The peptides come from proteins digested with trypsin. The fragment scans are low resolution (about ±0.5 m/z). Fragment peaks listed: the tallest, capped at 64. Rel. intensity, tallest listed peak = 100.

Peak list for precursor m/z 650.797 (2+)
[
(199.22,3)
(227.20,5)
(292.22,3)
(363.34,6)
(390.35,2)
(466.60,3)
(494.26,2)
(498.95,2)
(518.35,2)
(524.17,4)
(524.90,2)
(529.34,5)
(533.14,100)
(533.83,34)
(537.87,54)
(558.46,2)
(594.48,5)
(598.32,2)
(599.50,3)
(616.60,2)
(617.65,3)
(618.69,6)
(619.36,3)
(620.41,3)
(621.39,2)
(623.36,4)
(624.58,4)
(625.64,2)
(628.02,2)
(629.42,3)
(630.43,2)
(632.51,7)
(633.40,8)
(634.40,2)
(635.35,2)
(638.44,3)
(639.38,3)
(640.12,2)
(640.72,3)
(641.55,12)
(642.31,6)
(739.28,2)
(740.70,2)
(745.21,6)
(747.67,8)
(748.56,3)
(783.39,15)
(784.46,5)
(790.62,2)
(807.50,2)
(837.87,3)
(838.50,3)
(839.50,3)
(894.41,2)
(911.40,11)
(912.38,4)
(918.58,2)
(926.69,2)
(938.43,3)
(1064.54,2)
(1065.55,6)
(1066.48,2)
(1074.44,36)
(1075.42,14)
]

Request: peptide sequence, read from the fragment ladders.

Precursor: m/z 650.797; charge: 2+; neutral mass: 1299.579 Da.

Stepping through the y ions from the C-terminus, beginning from water plus a proton (19.018):
y(n) 363.34: +344.32 = a gap, left open
y(n) 494.26: +130.92 = M
y(n) 623.36: +129.10 = E
y(n) 783.39: +160.03 = C(+57.02)
y(n) 911.40: +128.01 = K/Q
y(n) 1074.44: +163.04 = Y
From the final y ion to the full peptide (MH+): 226.15 = a gap, perhaps E + P, or L/I + L/I

The b ions, taken from the N-terminus, build up from a proton (1.007):
b2 227.20: +226.19 = a gap, perhaps E + P, or L/I + L/I
b3 390.35: +163.15 = Y
b4 518.35: +128.00 = K/Q
b6 807.50: +289.15 = a gap, perhaps C(+57.02) + E
b7 938.43: +130.93 = M
Final b -> MH+ less water: 344.15 = a gap, left open

Putting the steps together: (226.19 Da)Y(K/Q)C(+57.02)EM(344.32 Da). This is not a full sequence.

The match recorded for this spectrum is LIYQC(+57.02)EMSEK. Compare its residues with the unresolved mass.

- LI: calculated 226.168, observed 226.19
- SEK: calculated 344.170, observed 344.32
Peptide mass: 1299.584 Da (calculated).

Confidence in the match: 99%
Assigned peaks: y3 at 363.34, y4 at 494.26, y5 at 623.36, y6 at 783.39, y7 at 911.40, y8 at 1074.44, y8^2 at 537.87, b2 at 227.20, b3 at 390.35, b4 at 518.35, b6 at 807.50, b7 at 938.43, y7-17 at 894.41, a2 at 199.22, parent-18^2 at 641.55, y6 iso1 at 784.46, y7 iso1 at 912.38, y8 iso1 at 1075.42